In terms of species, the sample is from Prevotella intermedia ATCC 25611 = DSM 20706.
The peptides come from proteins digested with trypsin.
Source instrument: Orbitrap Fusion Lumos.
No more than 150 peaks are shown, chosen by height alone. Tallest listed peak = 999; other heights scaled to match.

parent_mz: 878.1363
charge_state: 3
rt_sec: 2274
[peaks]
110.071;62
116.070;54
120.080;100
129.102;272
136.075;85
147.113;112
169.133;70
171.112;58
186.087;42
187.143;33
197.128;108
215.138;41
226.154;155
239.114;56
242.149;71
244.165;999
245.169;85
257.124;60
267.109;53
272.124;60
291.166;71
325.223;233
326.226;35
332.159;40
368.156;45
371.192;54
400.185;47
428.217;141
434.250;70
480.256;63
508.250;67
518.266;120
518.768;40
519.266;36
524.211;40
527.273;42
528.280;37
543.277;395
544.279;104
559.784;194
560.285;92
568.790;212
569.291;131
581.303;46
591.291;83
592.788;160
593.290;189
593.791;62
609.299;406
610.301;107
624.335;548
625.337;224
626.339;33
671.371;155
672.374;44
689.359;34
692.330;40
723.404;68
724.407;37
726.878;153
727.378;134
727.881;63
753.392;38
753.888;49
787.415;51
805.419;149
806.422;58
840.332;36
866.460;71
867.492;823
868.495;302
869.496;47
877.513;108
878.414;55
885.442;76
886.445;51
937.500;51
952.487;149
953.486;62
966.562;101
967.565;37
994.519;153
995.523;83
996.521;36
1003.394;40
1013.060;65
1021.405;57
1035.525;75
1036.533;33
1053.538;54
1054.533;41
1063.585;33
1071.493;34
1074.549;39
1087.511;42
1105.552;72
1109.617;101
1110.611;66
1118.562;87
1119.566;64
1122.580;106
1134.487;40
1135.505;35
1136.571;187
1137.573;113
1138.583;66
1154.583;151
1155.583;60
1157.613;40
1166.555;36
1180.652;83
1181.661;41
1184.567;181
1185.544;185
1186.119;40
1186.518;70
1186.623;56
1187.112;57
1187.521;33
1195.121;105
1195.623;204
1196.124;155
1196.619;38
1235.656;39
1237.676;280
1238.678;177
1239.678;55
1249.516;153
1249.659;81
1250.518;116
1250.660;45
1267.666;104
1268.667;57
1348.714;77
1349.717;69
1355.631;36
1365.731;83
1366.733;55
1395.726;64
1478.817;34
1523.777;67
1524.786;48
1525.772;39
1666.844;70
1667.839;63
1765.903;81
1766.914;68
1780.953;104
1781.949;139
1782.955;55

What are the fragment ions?
110.071 immonium H, 120.080 immonium F, 129.102 y1-H2O, 147.113 y1, 169.133 int. PV-CO, 186.087 int. QG, 187.143 int. TI-CO, 197.128 int. PV, 215.138 int. TI, 226.154 y2-H2O, 239.114 int. HT, 242.149 b2, 244.165 y2, 245.169 y2 M+1, 257.124 int. QGA, 267.109 int. EH, 272.124 int. GAE[Methyl], 325.223 int. PVK, 326.226 int. PVK M+1, 368.156 int. EHT, 371.192 b3, 400.185 int. QGAE[Methyl], 428.217 y4-H2O, 434.250 y8 2+, 480.256 a4, 508.250 b4, 518.266 b9-H2O 2+, 518.768 b9-H2O 2+ M+1, 519.266 b9-H2O 2+ M+2, 527.273 b9 2+, 543.277 y5, 544.279 y5 M+1, 568.790 b10-H2O 2+, 569.291 b10-H2O 2+ M+1, 581.303 a5, 591.291 b5-H2O, 609.299 b5, 610.301 b5 M+1, 624.335 int. PVKPSD, 625.337 int. PVKPSD M+1, 626.339 int. PVKPSD M+2, 671.371 y6, 672.374 y6 M+1, 689.359 b12-H2O 2+, 726.878 b13 2+, 727.378 b13 2+ M+1, 727.881 b13 2+ M+2, 753.392 b14-H2O 2+, 753.888 b14-NH3 2+, 787.415 b7-H2O, 805.419 b7, 806.422 b7 M+1, 867.492 y8, 868.495 y8 M+1, 869.496 y8 M+2, 952.487 b8, 953.486 b8 M+1, 966.562 y9, 967.565 y9 M+1, 1035.525 b9-H2O, 1036.533 b9-H2O M+1, 1053.538 b9, 1054.533 b9 M+1, 1109.617 y10, 1110.611 y10 M+1, 1136.571 b10-H2O, 1137.573 b10-H2O M+1, 1138.583 b10-H2O M+2, 1154.583 b10, 1155.583 b10 M+1, 1180.652 y11, 1181.661 y11 M+1, 1186.119 b22-H2O 2+, 1186.623 b22-H2O 2+ M+1, 1195.121 b22 2+, 1195.623 b22 2+ M+1, 1196.124 b22 2+ M+2, 1196.619 b22 2+ M+3, 1237.676 y12, 1238.678 y12 M+1, 1239.678 a11, 1249.659 b11-H2O, 1250.660 b11-H2O M+1, 1267.666 b11, 1268.667 b11 M+1, 1348.714 y13-NH3, 1349.717 y13-NH3 M+1, 1365.731 y13, 1366.733 y13 M+1, 1395.726 b12, 1478.817 y14, 1523.777 b14, 1524.786 b14 M+1, 1666.844 b15, 1667.839 b15 M+1, 1765.903 b16, 1766.914 b16 M+1

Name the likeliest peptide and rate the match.
LQEHTPVFTTIQGAE[Methyl]VPVKPSDPK
P(correct): 90%

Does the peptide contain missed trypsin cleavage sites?
No missed cleavages.